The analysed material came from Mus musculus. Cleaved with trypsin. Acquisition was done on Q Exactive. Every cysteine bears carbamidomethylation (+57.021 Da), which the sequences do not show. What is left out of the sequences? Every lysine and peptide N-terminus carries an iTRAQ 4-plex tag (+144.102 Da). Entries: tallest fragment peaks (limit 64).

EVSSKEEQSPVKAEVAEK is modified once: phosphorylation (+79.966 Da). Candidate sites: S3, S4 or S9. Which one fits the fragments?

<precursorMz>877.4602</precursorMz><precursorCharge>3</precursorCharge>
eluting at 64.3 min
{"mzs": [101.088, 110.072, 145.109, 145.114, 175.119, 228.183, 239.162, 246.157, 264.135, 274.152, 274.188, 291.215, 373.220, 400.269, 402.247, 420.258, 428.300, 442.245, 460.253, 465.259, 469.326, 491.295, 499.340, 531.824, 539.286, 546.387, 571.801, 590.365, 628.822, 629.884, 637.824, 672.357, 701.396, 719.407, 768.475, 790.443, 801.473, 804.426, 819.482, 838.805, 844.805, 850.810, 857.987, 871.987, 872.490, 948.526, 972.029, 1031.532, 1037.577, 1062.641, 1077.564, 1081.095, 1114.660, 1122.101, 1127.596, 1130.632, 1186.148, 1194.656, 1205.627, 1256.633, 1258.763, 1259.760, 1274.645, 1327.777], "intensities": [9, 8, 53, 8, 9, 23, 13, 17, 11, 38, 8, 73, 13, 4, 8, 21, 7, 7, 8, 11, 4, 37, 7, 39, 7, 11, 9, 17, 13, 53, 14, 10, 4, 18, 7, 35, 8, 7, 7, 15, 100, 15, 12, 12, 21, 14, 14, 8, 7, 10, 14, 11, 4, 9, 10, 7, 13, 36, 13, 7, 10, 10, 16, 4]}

Compatible with b7++ at 539.286, b6 at 948.526 and b8 at 1205.627: S9. Not compatible: S4. Agreement with b6 at 948.526, b7 at 1077.564 and b8 at 1205.627 is found for S9 but not for S3. S9 carries the modification: EVSSKEEQS(ph)PVKAEVAEK.

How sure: 0.99
Peak assignments: 145.109 [tag ion] | 246.157 [a1] | 274.152 [b1] | 274.188 [y1-NH3] | 291.215 [y1] | 373.220 [b2] | 402.247 [y2-H2O] | 420.258 [y2] | 442.245 [b3-H2O] | 460.253 [b3] | 469.326 [int. PVK] | 491.295 [y3] | 531.824 [y7++] | 539.286 [b7++] | 590.365 [y4] | 629.884 [y9++] | 637.824 [b9-H3PO4++] | 701.396 [y5-H2O] | 719.407 [y5] | 768.475 [int. PVKAEV] | 790.443 [y6] | 801.473 [b5-H2O] | 819.482 [b5] | 844.805 [prec-H3PO4+++] | 871.987 [b12-H3PO4++] | 872.490 [b12-H3PO4++ iso1] | 948.526 [b6] | 972.029 [b14-H3PO4++] | 1062.641 [y7] | 1077.564 [b7] | 1205.627 [b8] | 1258.763 [y9] | 1259.760 [y9 iso1] | 1274.645 [b9-H3PO4] | 1327.777 [y10-H3PO4]